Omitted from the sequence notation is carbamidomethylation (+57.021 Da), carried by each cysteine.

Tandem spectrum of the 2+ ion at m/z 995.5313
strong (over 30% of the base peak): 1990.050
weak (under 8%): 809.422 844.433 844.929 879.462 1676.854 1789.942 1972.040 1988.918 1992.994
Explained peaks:
879.462,y8
1676.854,y15
1789.942,y16
844.433,b15++
1990.050,parent
844.929,b15++ iso1
Shortlist:
* LSLPTKENLDTFEQAVGK (prob. 0.60)
Precursor neutral mass: 1989.048 Da

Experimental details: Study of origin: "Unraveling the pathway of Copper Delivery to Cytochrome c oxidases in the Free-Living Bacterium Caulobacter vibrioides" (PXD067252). Organism of origin: Caulobacter vibrioides NA1000. Proteolysis: trypsin. The instrument used was timsTOF Pro.